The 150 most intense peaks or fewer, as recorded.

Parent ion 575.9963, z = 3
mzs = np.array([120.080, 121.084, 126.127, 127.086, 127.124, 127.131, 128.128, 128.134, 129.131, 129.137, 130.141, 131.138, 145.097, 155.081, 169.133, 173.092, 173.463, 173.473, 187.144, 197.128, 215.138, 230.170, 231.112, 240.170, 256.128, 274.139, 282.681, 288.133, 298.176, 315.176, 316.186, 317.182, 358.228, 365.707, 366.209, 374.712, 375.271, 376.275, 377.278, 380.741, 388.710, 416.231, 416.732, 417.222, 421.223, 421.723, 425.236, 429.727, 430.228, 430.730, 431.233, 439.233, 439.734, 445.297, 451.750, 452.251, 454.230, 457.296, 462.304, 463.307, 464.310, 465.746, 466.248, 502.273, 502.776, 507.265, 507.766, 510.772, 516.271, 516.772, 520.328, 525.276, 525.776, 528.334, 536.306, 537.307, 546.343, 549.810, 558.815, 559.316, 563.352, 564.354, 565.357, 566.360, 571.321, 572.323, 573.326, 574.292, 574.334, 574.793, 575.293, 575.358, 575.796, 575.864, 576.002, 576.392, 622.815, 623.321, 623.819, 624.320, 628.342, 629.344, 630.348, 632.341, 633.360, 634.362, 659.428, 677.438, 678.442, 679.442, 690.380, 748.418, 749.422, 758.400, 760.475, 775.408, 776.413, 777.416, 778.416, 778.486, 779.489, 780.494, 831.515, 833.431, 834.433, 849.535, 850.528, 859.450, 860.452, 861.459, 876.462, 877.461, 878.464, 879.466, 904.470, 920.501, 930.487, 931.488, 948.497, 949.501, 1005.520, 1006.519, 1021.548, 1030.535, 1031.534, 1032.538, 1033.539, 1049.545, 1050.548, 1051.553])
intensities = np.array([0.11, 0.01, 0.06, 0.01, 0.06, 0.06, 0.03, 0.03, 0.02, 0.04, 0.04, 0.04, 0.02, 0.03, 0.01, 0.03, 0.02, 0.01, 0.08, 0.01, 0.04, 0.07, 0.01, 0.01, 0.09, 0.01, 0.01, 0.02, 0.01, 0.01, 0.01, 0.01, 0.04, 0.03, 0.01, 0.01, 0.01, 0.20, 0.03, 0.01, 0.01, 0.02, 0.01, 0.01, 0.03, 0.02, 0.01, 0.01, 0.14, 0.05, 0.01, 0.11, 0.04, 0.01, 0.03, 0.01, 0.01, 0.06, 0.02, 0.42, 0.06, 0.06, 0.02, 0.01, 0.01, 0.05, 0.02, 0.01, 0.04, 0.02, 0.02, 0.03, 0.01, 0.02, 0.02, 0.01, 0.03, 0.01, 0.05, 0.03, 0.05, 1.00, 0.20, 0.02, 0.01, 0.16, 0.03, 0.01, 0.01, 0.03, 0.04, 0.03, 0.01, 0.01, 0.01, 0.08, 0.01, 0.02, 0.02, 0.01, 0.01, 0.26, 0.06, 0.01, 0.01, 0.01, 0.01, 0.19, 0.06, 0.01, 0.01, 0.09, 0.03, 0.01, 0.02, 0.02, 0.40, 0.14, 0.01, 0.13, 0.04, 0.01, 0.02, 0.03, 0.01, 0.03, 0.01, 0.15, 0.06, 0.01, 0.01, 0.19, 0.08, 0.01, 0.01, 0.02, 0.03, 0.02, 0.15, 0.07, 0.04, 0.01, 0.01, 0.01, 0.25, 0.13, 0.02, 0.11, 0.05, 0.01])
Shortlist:
#1 [TMT6plex]-QVDGFTATITSK[TMT6plex] (near certain)
PTMs: a TMT 6/10/11-plex tag on the N-terminus and a TMT 6/10/11-plex tag on K12; Elemental formula: C71[13C]8H130N16[15N]2O24; Calculated monoisotopic mass: 1724.9714 Da; Mass error: -2.5 ppm; Explained intensity: 77%; From protein: Eukaryotic translation initiation factor 3 subunit H (CTHT_0031570, G0S4M8); Protein positions: 539-550; Order taken from the database: none
Marked peaks: 376.275 is y1, 463.307 is y2, 564.354 is y3, 282.681 is y3^2+, 677.438 is y4, 778.486 is y5, 358.228 is b1, 457.296 is b2, 572.323 is b3, 629.344 is b4, 776.413 is b5, 877.461 is b6, 948.497 is b7, 1049.545 is b8, 445.297 is y2-H2O, 546.343 is y3-H2O, 659.428 is y4-H2O, 760.475 is y5-H2O, 380.741 is y5-H2O^2+, 831.515 is y6-H2O, 758.400 is b5-H2O, 859.450 is b6-H2O, 930.487 is b7-H2O, 1031.534 is b8-H2O, 748.418 is a5, 920.501 is a7, 1021.548 is a8, 145.097 is int TA-CO, 155.081 is int TA-H2O, 173.092 is int TA, 187.144 is int TI-CO, 197.128 is int TI-H2O, 215.138 is int TI, 256.128 is int TAT-H2O, 274.139 is int TAT, 298.176 is int TIT-H2O, 316.186 is int TIT, 120.080 is imm F, 230.170 is intact tag, 126.127 is reporter, 127.124 is reporter, 127.131 is reporter, 128.128 is reporter, 128.134 is reporter, 129.131 is reporter, 129.137 is reporter, 130.141 is reporter, 131.138 is reporter, 121.084 is imm F iso1, 377.278 is y1 iso1, 464.310 is y2 iso1, 565.357 is y3 iso1, 566.360 is y3 iso2, 573.326 is b3 iso1, 574.334 is b3 iso2, 630.348 is b4 iso1, 678.442 is y4 iso1, 679.442 is y4 iso2, 749.422 is a5 iso1, 777.416 is b5 iso1, 778.416 is b5 iso2, 779.489 is y5 iso1, 780.494 is y5 iso2, 860.452 is b6-H2O iso1, 861.459 is b6-H2O iso2, 878.464 is b6 iso1, 879.466 is b6 iso2, 931.488 is b7-H2O iso1, 949.501 is b7 iso1, 1032.538 is b8-H2O iso1, 1033.539 is b8-H2O iso2, 1050.548 is b8 iso1, 1051.553 is b8 iso2

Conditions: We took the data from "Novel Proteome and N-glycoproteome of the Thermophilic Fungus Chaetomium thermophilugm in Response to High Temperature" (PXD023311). The sample was sourced from Thermochaetoides thermophila. Conditions of this sample: strain: CGMCC 3.17990; material: mycelium; medium: CCM medium; time: 3 days growth; temperature: 30, 50 and 55 °C mixed in one TMT set; fraction: 10. Proteins were cut into peptides with trypsin. Fragmentation was carried out by HCD, with Q Exactive Plus as the instrument.